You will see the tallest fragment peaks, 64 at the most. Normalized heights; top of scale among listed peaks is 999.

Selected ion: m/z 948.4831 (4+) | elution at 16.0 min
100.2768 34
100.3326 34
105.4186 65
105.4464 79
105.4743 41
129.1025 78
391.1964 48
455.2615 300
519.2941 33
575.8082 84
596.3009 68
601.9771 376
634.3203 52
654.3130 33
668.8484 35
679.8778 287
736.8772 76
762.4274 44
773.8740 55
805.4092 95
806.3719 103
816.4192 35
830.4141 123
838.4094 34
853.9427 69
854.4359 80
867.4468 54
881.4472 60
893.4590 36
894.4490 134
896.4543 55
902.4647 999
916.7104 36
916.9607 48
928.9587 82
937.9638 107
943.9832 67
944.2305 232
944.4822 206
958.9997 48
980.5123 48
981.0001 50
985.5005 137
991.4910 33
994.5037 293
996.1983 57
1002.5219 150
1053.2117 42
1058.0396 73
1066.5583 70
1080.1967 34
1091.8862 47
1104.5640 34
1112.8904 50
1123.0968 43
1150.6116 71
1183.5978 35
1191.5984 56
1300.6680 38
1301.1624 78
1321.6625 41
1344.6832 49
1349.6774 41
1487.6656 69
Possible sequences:
* KFDKDGDGKLSPEELQSIPPHHGQPGPHHAVPGGPK (firm, 99%)
Chemical formula: C168H256N50O51
Calculated mass: 3789.8976 Da
Precursor error: +1.5 ppm
Intensity explained: 78%
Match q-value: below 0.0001
Protein match: EF-hand domain-containing protein (CXT95_04280, A0AAX0WLT7)
Protein's organism: Akkermansia muciniphila
Order not fixed by the main ion series: K1-D3, G6-D7, G8-K9, P12-E14, H22-G23, P25-H28, H29-V31, P32-K36
Annotated peaks:
902.4647: y18²⁺
601.9771: y18³⁺
455.2615: y5
994.5037: b18²⁺
944.2305: p-NH3⁴⁺
944.4822: p-NH3⁴⁺+i
1002.5219: y20²⁺
985.5005: b18-H2O²⁺
894.4490: b16²⁺
830.4141: b15²⁺
937.9638: b17²⁺
806.3719: b7
805.4092: y16²⁺
575.8082: y12²⁺
928.9587: b17-H2O²⁺
1301.1624: y25²⁺+i
129.1025: y1-H2O
736.8772: y15²⁺
1058.0396: y21-NH3²⁺
1150.6116: y12
1066.5583: y21²⁺
853.9427: y17²⁺
596.3009: b11²⁺
943.9832: p-H2O⁴⁺
1191.5984: b11
773.8740: b14²⁺
896.4543: y26³⁺
867.4468: y25³⁺
634.3203: b5
1112.8904: b31³⁺
391.1964: b3
958.9997: y19²⁺
762.4274: y8
1123.0968: y22²⁺
1053.2117: y31³⁺
1300.6680: y25²⁺
1104.5640: b10
838.4094: b23³⁺
654.3130: int(PPHHGQ)
991.4910: b9
519.2941: b4

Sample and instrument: organism=Akkermansia muciniphila ATCC BAA-835. Recorded for this sample: strain: MucT (ATCC BAA-835); material: cells; medium: basal medium; treatment: vehicle control; time: 12 h. The protease used was trypsin. Note that the data were acquired on Orbitrap Exploris 480 with HCD fragmentation.